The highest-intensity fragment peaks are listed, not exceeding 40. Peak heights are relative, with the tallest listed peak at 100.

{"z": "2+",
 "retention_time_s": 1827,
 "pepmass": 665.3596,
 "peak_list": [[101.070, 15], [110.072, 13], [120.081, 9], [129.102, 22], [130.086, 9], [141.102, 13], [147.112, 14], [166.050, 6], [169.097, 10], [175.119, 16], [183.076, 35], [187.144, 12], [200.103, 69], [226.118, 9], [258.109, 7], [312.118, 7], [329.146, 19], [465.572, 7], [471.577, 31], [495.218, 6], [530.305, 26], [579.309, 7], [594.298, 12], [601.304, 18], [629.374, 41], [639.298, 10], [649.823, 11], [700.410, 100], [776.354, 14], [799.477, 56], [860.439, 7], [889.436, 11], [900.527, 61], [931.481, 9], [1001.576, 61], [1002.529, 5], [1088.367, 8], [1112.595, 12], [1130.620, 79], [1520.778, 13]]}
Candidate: AQETTVAVNLQR
Estimated confidence: secure
Formula: C55H96N18O20; Bond coverage: 8 of 11; Residues whose order the peaks leave open: A1-Q2, N9-Q11
Ions assigned: Imm-Q 101.070; y1 175.119; b2-NH3 183.076; b2 200.103; int. QE 258.109; b3-NH3 312.118; b3 329.146; y4 530.305; y5 629.374; y6 700.410; y7 799.477; y8 900.527; y9 1001.576; y10 1130.620

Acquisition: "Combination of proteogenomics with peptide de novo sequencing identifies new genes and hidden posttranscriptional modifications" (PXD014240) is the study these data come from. The sample is from Sordaria macrospora. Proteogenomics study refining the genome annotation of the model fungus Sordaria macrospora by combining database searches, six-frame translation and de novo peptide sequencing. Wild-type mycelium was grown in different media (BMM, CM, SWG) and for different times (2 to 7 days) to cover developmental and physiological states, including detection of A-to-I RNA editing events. Recorded for this sample: strain: R19027 (wild type); genotype: wild type; genome: PRJNA391581; material: mycelium; time: 7 days; medium: BMM liquid medium; method: trypsin digestion, pH 8. The digest was prepared with trypsin.